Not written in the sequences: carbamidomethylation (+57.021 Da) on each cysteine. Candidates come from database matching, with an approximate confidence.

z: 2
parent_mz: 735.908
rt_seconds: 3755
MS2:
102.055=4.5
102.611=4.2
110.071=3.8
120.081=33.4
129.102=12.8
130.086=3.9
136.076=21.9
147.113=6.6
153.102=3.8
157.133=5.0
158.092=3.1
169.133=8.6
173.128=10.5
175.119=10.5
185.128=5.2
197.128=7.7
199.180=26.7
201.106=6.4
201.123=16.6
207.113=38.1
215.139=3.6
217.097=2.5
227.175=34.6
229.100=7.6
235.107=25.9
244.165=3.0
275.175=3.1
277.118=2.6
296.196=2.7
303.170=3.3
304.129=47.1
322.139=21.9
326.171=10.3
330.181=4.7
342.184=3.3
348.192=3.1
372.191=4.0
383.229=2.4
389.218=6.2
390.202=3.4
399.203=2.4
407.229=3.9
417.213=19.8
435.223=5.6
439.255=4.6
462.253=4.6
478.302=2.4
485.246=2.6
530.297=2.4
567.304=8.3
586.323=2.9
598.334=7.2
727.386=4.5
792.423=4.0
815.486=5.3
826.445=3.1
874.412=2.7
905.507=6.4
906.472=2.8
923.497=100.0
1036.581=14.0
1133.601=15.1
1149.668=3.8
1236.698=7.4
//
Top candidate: SFSLLPVEIFYR
Probability correct: 99%
Modifications: none; Bond coverage: 8 of 11; Source protein: 5'-methylthioadenosine/S-adenosylhomocysteine nucleosidase (mtnN, C7GD56); Residues: 127-138; Organism: Roseburia intestinalis; Observed mass: 1469.801 Da
Peaks accounted for:
m/z 175.119: y1
m/z 485.246: y3
m/z 598.334: y4
m/z 826.445: y6
m/z 923.497: y7
m/z 462.253: y7^2+
m/z 1036.581: y8
m/z 1149.668: y9
m/z 1236.698: y10
m/z 235.107: b2
m/z 322.139: b3
m/z 435.223: b4
m/z 158.092: y1-NH3
m/z 906.472: y7-NH3
m/z 217.097: b2-H2O
m/z 304.129: b3-H2O
m/z 417.213: b4-H2O
m/z 530.297: b5-H2O
m/z 207.113: a2
m/z 407.229: a4
m/z 169.133: internal-PV-CO
m/z 173.128: internal-SL-CO
m/z 197.128: internal-PV
m/z 199.180: internal-LL-CO
m/z 201.123: internal-SL
m/z 227.175: internal-LL
m/z 326.171: internal-PVE
m/z 330.181: internal-FSL-H2O
m/z 348.192: internal-FSL
m/z 372.191: internal-EIF-H2O
m/z 390.202: internal-EIF
m/z 439.255: internal-LPVE
m/z 586.323: internal-PVEIF
m/z 102.055: immonium E
m/z 120.081: immonium F
m/z 136.076: immonium Y

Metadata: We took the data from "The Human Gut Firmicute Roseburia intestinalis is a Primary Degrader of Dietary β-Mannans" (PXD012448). The sample comes from Roseburia intestinalis L1-82. The study asks how the gut Firmicute Roseburia intestinalis degrades dietary β-mannans. Cultures grown on YCFA with glucose or acetylated galactoglucomannan (AcGGM) as sole carbon source were compared by label-free proteomics of gel-fractionated proteins. Sample conditions: strain: L1-82; genome: PRJNA30005; medium: YCFA with 0.5% glucose; time: mid-exponential phase. The proteins were cleaved with trypsin. MS2 spectra: HCD, acquired on Q Exactive.